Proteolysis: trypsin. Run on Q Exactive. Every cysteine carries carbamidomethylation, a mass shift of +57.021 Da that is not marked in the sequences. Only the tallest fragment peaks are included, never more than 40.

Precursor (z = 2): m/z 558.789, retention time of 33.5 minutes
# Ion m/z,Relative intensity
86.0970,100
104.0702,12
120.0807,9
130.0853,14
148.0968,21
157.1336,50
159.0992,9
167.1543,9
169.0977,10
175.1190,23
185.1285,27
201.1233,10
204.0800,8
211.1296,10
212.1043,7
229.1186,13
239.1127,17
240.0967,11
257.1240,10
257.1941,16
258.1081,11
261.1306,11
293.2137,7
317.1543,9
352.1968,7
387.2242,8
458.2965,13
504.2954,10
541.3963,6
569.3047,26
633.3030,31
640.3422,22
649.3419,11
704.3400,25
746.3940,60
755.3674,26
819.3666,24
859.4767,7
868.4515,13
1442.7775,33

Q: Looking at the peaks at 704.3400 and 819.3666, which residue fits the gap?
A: The interval measures 115.0266 and matches aspartate (D), residue mass 115.0269.

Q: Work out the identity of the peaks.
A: 175.1190 is y1+, 633.3030 is y5+, 317.1543 is y5++, 704.3400 is y6+, 819.3666 is y7+, 185.1285 is b2+, 569.3047 is y5-CH4SO+, 640.3422 is y6-CH4SO+, 755.3674 is y7-CH4SO+, 868.4515 is y8-CH4SO+, 157.1336 is a2+, 86.0970 is L/I immonium

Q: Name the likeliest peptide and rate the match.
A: ALIDAPDM(ox)VR
ID confidence: high, 98%

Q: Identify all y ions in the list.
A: y1, y5, y6 and y7.

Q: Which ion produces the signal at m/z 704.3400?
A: You are looking at y6+ at m/z 704.3400, which corresponds to the last 6 residues (APDMVR), charge 1+.

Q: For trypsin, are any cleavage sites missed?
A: No.

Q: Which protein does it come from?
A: Large ribosomal subunit protein eL14 domain-containing protein (LOC112273672, A0A7I3ZE60, Physcomitrium patens), residues 91 to 100.